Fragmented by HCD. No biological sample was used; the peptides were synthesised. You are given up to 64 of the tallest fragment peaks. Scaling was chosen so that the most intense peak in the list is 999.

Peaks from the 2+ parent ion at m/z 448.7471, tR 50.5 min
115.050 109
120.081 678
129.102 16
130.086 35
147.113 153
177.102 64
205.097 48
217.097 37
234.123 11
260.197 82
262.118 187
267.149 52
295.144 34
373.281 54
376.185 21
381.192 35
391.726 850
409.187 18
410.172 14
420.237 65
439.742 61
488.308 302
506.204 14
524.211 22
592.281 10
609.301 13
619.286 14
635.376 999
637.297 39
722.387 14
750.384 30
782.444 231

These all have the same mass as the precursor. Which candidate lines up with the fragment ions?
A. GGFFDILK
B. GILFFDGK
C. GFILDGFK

It is A, GGFFDILK. Ion matches (b and y): 14 for A, 3 for B and 4 for C.

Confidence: 0.99
Labelled peaks:
635.376 → y5
391.726 → y6^2
120.081 → immonium F
488.308 → y4
782.444 → y6
262.118 → b3
147.113 → y1
115.050 → b2
260.197 → y2
420.237 → y7^2
177.102 → GF-28 internal
439.742 → precursor-18^2
373.281 → y3
267.149 → FF-28 internal
205.097 → GF internal
637.297 → b6
381.192 → a4
130.086 → y1-17
295.144 → FF internal
750.384 → b7
524.211 → b5
376.185 → FDI internal
409.187 → b4
129.102 → y1-18
506.204 → b5-18
722.387 → a7
410.172 → FFD internal
619.286 → b6-18
609.301 → a6
234.123 → a3